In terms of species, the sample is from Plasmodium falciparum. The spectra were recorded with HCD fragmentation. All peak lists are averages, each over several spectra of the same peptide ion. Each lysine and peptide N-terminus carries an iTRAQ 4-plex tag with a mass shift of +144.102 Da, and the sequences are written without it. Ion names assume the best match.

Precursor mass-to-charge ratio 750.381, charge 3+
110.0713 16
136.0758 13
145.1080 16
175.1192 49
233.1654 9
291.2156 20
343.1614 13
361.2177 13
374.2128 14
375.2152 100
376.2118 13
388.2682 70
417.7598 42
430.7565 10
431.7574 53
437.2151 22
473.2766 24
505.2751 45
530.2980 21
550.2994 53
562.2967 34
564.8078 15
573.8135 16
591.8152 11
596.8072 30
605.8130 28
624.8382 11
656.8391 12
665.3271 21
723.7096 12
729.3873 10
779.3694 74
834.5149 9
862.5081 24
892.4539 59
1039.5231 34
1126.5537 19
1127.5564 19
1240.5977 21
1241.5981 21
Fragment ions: y1 at 175.1192 | y3 at 437.2151 | y4 at 550.2994 | y5 at 665.3271 | y6 at 779.3694 | y7 at 892.4539 | y8 at 1039.5231 | y9 at 1126.5537 | y10 at 1240.5977 | b4^2 at 375.2152 | b5 at 862.5081 | b5^2 at 431.7574 | b6^2 at 505.2751 | b7^2 at 562.2967 | b8^2 at 605.8130 | b8-H2O^2 at 596.8072 | a5 at 834.5149 | IND internal at 343.1614 | cleaved tag at 145.1080 | y9 iso1 at 1127.5564 | y10 iso1 at 1241.5981
Rank 1: KSMNIM(ox)NSFINDIFDR (99%)
Modifications: oxidation on M6
Elemental formula: C92[13C]6H157N25[15N]2O29S2
Theoretical neutral mass: 2248.1224 Da
Matched intensity: 68%
Stretches of unproven order: K1-N4, F14-D15